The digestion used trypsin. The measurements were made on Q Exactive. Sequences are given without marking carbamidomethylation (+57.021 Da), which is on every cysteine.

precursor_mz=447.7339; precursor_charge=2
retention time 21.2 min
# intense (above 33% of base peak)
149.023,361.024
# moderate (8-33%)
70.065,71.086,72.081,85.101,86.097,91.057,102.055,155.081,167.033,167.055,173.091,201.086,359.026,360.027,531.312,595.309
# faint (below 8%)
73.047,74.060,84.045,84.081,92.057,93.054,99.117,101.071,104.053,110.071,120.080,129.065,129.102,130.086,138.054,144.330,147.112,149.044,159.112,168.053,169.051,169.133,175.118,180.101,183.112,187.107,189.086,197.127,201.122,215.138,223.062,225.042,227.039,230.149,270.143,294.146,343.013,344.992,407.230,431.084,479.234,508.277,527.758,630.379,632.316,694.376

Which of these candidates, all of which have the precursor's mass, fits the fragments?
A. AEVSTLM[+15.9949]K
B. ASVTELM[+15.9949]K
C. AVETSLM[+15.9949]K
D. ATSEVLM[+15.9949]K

It's A: AEVSTLM[+15.9949]K.

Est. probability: 0.99
Annotated peaks: 173.09: a2, 201.09: b2, 72.08: V immonium, 86.10: L/I immonium, 102.06: E immonium, 595.31: y5, 531.31: y5-CH4SO, 630.38: y6-CH4SO, 129.10: y1-H2O, 694.38: y6, 84.08: K-NH3 immonium, 294.15: y2, 147.11: y1, 84.05: E-H2O immonium, 74.06: T immonium, 104.05: M immonium, 230.15: y2-CH4SO, 407.23: y3, 130.09: y1-NH3, 508.28: y4